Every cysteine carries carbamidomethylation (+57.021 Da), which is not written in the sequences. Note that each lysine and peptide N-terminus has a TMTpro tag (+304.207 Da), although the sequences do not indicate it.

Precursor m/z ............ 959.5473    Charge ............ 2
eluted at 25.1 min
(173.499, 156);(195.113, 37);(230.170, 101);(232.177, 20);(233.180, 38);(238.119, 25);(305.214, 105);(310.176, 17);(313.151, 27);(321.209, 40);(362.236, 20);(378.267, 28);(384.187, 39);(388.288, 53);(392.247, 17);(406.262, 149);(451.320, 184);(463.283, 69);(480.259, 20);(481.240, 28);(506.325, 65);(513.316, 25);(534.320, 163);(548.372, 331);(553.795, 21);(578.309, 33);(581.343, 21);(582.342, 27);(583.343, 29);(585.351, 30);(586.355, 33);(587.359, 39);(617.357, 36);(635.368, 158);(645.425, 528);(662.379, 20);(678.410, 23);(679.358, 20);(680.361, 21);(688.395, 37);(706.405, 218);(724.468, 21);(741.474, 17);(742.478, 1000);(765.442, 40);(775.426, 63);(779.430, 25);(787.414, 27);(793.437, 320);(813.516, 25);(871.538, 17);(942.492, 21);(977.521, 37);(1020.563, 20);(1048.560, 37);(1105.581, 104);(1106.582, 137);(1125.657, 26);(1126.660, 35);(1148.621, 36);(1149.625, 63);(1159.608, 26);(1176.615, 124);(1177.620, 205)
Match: TGATASPSAGAPPPK
Est. probability: 99%
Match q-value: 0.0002
Protein match: A-kinase anchor protein 1, mitochondrial (Akap1, O88884)
Residues: 370-384
Protein's organism: Rattus norvegicus
Precursor neutral mass: 1917.080 Da
Ions assigned:
451.320: y1 +K
548.372: y2 +P
645.425: y3 +P
742.478: y4 +P
813.516: y5 +A
1125.657: y9
406.262: b1 +T
463.283: b2 +G
534.320: b3 +A
635.368: b4 +T
706.405: b5 +A
793.437: b6 +S
977.521: b8 +PS
1048.560: b9 +A
1105.581: b10 +G
1176.615: b11 +A
724.468: y4-H2O
617.357: b4-H2O
688.395: b5-H2O
775.426: b6-H2O
378.267: a1
506.325: a3
678.410: a5
765.442: a6
1020.563: a9
1148.621: a11
195.113: int PP
313.151: int PSAG
384.187: int PSAGA
481.240: int PSAGAP
305.214: intact tag
1106.582: b10 M+1
1126.660: y9 M+1

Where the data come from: The origin of the sample is Rattus norvegicus. Experimental condition: material: whole brain. Cleaved with trypsin. The measurements used Orbitrap Fusion as the mass spectrometer and HCD for fragmentation.